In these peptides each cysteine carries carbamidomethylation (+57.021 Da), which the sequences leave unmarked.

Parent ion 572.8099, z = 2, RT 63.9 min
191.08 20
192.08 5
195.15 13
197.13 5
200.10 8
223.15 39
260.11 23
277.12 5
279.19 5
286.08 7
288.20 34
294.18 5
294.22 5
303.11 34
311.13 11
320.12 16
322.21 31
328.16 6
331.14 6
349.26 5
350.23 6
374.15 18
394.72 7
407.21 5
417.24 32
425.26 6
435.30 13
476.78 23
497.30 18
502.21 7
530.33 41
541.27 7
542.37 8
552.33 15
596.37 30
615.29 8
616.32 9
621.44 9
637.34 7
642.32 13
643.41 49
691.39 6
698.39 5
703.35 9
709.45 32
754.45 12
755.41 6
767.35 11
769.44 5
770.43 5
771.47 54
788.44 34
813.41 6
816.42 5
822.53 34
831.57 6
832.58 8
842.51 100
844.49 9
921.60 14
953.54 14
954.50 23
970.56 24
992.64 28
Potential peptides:
#1 [Carbamyl]-MQAQLLELR | very high, 99%
Modified residues: carbamylation on the N-terminus | Calculated monoisotopic mass: 1143.6070 Da | Precursor mass error: -1.6 ppm | Share of listed intensity explained: 44% | Bonds covered: 7 of 8 | Protein: GRIP1-associated protein 1 (GRIPAP1, Q4V328) | Organism: Homo sapiens | Observed mass: 1143.605 Da | Residues whose order the peaks leave open: L8-R9
Ion assignments:
- 288.20: y2
- 417.24: y3
- 530.33: y4
- 643.41: y5
- 771.47: y6
- 842.51: y7
- 970.56: y8
- 303.11: b2
- 374.15: b3
- 502.21: b4
- 615.29: b5
- 754.45: y6-NH3
- 953.54: y8-NH3
- 476.78: y8-H2O²⁺
- 286.08: b2-NH3
- 200.10: int QA
- 328.16: int QAQ

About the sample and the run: The sample under study is from Homo sapiens. Recorded for this sample: strain: BT-474; material: cultured breast cancer cells; extract: full proteome, hydrophilic strong anion exchange fractionation; fraction: 5. Peptides were generated by digestion with trypsin. Fragmentation was carried out by HCD.